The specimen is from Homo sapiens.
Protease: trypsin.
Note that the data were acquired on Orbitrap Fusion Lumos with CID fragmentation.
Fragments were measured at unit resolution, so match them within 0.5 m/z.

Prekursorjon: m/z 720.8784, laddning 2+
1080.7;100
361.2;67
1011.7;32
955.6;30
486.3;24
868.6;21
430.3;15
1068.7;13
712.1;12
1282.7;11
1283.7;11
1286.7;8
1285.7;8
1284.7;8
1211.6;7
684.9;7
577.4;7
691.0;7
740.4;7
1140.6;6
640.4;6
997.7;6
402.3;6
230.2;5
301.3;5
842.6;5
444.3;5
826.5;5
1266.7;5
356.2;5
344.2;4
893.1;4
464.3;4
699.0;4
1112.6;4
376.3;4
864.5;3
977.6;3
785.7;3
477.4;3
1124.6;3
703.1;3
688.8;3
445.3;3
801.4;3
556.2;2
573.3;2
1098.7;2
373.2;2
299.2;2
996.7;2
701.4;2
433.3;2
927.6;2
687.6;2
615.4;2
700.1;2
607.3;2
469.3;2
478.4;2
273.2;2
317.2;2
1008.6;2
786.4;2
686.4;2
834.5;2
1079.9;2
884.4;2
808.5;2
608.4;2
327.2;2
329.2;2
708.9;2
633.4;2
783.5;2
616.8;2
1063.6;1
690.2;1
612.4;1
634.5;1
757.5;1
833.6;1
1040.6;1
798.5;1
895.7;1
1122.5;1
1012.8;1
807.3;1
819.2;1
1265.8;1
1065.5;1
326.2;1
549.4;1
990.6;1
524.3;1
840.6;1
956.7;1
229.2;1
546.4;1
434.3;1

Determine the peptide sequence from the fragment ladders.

The precursor is at m/z 720.8784, its charge is 2+, and its neutral mass is 1439.742 Da.

y series, C-terminal residue first, counted from water plus a proton (19.018):
y2 361.2: +342.2 = a gap that could be R + W
y4 573.3: +212.1 = a gap that could be D + P, or L/I + V
y5 701.4: +128.1 = Q
y6 864.5: +163.1 = Y
y7 977.6: +113.1 = L/I
y8 1124.6: +147.0 = F
From the last y ion to the whole peptide (MH+): 316.1 = S with the terminal +229.16

b ions in order from the N-terminus, measured from a proton (1.007):
b2 464.3: +463.3 = a gap that could be A + Y, or F + S, or H + P, or M(+15.99) + S, after taking off the terminal +229.16
b3 577.4: +113.1 = L/I
b4 740.4: +163.0 = Y
b5 868.6: +128.2 = Q
b7 1080.7: +212.1 = a gap that could be D + P, or L/I + V
b8 1266.7: +186.0 = W
The whole peptide (MH+ - H2O) lies 156.0 above the last b ion, matching R

Combined: [+229.1629]-SFLYQ(212.1 Da)WR. These steps give only the mass of each gap. Leu and Ile weigh the same, so both are written L.

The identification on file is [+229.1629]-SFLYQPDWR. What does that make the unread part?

- PD: calculated 212.080, observed 212.1
Peptide mass: 1439.740 Da (calculated).

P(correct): 99%
Annotated peaks:
  361.2 y2
  573.3 y4
  701.4 y5
  864.5 y6
  977.6 y7
  1124.6 y8
  464.3 b2
  577.4 b3
  740.4 b4
  868.6 b5
  1080.7 b7
  1266.7 b8
  344.2 y2-NH3
  556.2 y4-NH3
  712.1 precursor-H2O^2